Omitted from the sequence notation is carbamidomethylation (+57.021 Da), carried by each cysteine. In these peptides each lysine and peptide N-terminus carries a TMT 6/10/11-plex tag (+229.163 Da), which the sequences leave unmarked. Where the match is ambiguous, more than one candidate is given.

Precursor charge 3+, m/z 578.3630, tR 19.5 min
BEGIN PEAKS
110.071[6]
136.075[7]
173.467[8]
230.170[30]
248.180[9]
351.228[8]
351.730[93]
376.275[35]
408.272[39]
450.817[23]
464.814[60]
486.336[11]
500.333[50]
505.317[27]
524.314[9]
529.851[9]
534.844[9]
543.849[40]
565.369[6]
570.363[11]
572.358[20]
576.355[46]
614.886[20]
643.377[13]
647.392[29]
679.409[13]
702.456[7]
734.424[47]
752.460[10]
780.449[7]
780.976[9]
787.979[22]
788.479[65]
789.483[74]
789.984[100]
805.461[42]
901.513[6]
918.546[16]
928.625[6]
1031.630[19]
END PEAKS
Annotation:
230.170: cleaved tag
351.730: b2++
376.275: y1
408.272: b3++
464.814: b4++
500.333: b5++
505.317: y2
534.844: b6-H2O++
543.849: b6++
570.363: b7-H2O++
572.358: precursor-H2O+++
576.355: y3
614.886: b8++
647.392: y4
679.409: b9++
702.456: b2
734.424: y5
805.461: y6
901.513: y7-NH3
918.546: y7
928.625: b4
1031.630: y8
Assignment: KDLLASAAEK
Estimated probability: 99%
Could also be: none
Mods: only the fixed ones | Calculated mass: 1732.0703 Da | Mass error: -1.8 ppm | Explained intensity: 63% | Cleavages seen: 8 of 9 | From protein: serine--tRNA ligase (CTHT_0028030, G0S7G2) | Location: 78-87 | Neutral mass: 1732.067 Da

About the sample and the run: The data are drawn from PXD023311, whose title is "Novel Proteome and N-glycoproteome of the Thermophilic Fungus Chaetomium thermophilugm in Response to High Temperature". The analysed material came from Thermochaetoides thermophila. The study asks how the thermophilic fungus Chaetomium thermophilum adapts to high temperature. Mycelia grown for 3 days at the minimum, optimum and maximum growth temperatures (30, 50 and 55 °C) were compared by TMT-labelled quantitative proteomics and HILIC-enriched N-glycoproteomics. Conditions of this sample: strain: CGMCC 3.17990; material: mycelium; medium: CCM medium; time: 3 days growth; temperature: 30, 50 and 55 °C mixed in one TMT set; fraction: 12. Proteolysis: trypsin. The spectra come from Q Exactive Plus, and fragmentation was by HCD.